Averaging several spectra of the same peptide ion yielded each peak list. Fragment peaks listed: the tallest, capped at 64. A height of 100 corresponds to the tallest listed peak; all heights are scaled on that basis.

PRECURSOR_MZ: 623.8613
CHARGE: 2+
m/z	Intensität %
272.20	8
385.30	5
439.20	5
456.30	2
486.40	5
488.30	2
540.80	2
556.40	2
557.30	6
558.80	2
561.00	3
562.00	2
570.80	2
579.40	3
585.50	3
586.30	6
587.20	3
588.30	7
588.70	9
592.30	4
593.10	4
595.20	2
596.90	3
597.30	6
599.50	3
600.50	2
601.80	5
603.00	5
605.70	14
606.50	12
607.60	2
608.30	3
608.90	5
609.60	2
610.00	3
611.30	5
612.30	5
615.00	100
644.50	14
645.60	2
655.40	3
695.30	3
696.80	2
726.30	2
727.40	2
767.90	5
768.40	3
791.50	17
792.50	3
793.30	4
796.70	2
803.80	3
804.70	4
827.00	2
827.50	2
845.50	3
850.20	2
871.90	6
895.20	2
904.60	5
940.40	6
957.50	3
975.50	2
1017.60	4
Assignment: QTLLFSATLPR
Confidence: 99%
PTMs: none | Molecular formula: C57H95N15O16 | Bond coverage: 8 of 10 | Source protein: ATP-dependent RNA helicase dbp10 (dbp10, Q09719) | Location: 246-256 | Order not shown by the fragments: Q1-T2, P10-R11
Ion assignments:
m/z 272.20: y2
m/z 385.30: y3
m/z 456.30: b4
m/z 486.40: y4
m/z 557.30: y5
m/z 615.00: precursor-18^2
m/z 644.50: y6
m/z 645.60: y6+i
m/z 791.50: y7
m/z 792.50: y7+i
m/z 845.50: b8-17
m/z 904.60: y8
m/z 957.50: b9-18
m/z 975.50: b9
m/z 1017.60: y9

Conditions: Taxonomy: Schizosaccharomyces pombe. The technique used to fragment the peptides was CID. Fragment masses are of low resolution, good to about 0.5 m/z.